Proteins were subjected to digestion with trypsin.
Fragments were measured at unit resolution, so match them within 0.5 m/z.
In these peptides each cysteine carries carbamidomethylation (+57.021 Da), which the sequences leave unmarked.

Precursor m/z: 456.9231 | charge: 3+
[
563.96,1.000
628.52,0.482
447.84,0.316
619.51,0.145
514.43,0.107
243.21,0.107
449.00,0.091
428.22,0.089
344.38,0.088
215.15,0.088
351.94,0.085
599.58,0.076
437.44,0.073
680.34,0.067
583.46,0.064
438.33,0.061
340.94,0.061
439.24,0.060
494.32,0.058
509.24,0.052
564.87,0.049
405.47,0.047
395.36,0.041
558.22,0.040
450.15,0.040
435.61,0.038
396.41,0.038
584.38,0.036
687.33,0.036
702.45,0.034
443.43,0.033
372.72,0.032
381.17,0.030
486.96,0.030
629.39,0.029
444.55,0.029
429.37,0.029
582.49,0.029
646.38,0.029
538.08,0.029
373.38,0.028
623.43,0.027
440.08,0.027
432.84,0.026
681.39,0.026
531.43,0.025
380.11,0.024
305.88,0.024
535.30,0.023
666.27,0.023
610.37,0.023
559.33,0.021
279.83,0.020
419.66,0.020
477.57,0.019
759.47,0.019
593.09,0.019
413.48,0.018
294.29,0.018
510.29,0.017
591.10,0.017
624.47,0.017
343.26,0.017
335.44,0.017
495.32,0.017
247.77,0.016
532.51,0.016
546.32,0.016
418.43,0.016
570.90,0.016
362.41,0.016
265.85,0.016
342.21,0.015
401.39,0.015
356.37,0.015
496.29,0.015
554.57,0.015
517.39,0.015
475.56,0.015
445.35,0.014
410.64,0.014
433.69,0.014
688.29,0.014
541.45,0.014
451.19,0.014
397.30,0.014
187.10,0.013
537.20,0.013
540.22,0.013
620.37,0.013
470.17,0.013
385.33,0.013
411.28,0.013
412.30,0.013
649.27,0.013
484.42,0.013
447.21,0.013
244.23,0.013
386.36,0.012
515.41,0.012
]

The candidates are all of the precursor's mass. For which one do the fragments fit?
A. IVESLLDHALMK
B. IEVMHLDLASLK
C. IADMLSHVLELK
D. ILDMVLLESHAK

The peptide is IEVMHLDLASLK (B). The counts of b and y ions that match are 6 for A, 16 for B, 5 for C and 5 for D.

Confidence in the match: almost certain, 99%
Identified fragments: [(215.15, "a2"), (243.21, "b2 or y2-NH3"), (514.43, "y9++"), (531.43, "y5"), (563.96, "y10++"), (610.37, "b5"), (619.51, "y11-H2O++"), (628.52, "y11++"), (646.38, "y6")]